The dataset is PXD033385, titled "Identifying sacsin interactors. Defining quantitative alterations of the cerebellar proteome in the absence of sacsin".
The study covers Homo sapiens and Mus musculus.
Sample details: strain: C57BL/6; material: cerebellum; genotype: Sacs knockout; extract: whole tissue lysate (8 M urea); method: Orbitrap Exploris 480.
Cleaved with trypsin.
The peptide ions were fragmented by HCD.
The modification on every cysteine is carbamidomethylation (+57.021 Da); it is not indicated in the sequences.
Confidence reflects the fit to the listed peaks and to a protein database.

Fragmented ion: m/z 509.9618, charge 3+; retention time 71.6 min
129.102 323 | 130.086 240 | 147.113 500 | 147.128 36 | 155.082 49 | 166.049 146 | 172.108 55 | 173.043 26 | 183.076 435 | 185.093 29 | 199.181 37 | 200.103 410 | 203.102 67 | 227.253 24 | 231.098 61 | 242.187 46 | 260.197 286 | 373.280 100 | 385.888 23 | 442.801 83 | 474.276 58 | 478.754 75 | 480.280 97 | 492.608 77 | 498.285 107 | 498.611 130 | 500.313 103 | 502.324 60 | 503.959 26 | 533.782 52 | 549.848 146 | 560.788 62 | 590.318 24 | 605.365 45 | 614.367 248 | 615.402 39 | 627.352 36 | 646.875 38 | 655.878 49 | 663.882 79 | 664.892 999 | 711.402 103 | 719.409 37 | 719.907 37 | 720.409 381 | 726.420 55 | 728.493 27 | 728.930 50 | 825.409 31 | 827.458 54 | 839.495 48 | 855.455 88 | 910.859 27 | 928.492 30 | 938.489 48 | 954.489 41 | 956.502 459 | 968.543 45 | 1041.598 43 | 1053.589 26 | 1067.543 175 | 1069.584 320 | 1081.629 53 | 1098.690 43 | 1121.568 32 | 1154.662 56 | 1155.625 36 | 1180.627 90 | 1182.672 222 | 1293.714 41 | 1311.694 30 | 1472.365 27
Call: AQTEVDRLLEILK
Confidence in the match: near certain
Formula: C67H118N18O22
Calculated monoisotopic mass: 1526.8668 Da
Mass error: -2.1 ppm
Share of listed intensity explained: 58%
Protein's organism: Mus musculus
Observed mass: 1526.864 Da
Assigned peaks: 147.11 is y1; 260.20 is y2; 373.28 is y3; 502.32 is y4; 615.40 is y5; 728.49 is y6; 442.80 is y7²⁺; 500.31 is y8²⁺; 1098.69 is y9; 549.85 is y9²⁺; 614.37 is y10²⁺; 664.89 is y11²⁺; 728.93 is y12²⁺; 200.10 is b2; 129.10 is y1-H2O; 130.09 is y1-NH3; 242.19 is y2-H2O; 605.37 is y10-H2O²⁺; 720.41 is y12-NH3²⁺; 183.08 is b2-NH3; 172.11 is a2; 503.96 is p-H2O³⁺; 203.10 is int TE-CO; 231.10 is int TE